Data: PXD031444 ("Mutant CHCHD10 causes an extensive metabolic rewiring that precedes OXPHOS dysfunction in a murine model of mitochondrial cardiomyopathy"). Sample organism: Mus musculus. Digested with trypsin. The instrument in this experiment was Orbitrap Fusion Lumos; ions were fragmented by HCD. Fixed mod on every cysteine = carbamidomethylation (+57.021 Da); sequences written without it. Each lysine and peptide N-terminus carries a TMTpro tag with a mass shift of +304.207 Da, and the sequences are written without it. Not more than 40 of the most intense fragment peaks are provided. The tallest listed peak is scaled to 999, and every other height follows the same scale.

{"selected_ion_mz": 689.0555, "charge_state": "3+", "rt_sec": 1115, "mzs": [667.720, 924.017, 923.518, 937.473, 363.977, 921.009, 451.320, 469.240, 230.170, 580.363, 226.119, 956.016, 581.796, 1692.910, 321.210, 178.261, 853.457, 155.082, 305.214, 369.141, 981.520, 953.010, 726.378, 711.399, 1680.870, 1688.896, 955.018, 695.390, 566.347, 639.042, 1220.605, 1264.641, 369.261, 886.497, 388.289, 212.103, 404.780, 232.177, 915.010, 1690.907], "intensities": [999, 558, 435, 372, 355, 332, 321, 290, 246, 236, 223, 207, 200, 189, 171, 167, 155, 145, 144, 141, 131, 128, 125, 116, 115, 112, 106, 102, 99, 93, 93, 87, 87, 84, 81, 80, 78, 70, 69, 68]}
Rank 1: KAM(ox)EGAGTDEK
P(correct): 90%
Formula: C69[13C]21H152N16[15N]6O29S; Error: +5.0 ppm; Explained intensity: 30%; Backbone bonds with an ion: 7 of 10; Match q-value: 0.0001; Observed mass: 2064.145 Da
Peak annotations: whole tag = 305.214 | b1++ = 369.261 | b2++ = 404.780 | y1 = 451.320 | y2 = 580.363 | precursor-CH4SO+++ = 667.720 | y3 = 695.390 | y5 = 853.457 | y7 = 981.520 | y10-CH4SO = 1264.641